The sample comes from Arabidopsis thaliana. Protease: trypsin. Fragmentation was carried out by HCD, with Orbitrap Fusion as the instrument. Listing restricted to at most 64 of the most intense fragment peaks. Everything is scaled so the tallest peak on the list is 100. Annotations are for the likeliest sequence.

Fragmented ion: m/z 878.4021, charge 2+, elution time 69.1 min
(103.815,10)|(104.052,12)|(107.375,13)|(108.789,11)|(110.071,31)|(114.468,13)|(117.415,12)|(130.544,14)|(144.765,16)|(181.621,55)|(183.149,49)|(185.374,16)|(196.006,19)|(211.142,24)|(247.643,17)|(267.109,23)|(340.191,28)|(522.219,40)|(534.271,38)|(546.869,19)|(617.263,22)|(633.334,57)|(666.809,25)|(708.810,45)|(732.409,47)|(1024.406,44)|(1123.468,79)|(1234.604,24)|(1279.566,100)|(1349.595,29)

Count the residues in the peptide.
Number of residues: 15.

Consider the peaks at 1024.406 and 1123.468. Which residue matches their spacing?
Between the peaks lies a gap of 99.062, matching valine (V), for which the residue mass is 99.068.

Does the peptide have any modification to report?
None to report.

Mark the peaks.
* 522.219 = y4
* 1024.406 = y8
* 1123.468 = y9 +V
* 1279.566 = y11 +GV
* 708.810 = y12++ +H
* 211.142 = b2 +PI
* 340.191 = b3 +E
* 534.271 = b5 +HG
* 633.334 = b6 +V
* 732.409 = b7 +V
* 1234.604 = b11
* 1349.595 = b12 +D
* 666.809 = b12-NH3++
* 183.149 = a2
* 267.109 = int EH
* 104.052 = immonium M
* 110.071 = immonium H

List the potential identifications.
PIEHGVVSNWDDMEK
Confidence: very strong

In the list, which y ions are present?
y4, y8, y9, y11 and y12.

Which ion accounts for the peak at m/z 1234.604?
The peak at m/z 1234.604 is the ion b11, which here means the first 11 residues (PIEHGVVSNWD), charge 1+.

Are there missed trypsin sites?
Zero missed sites.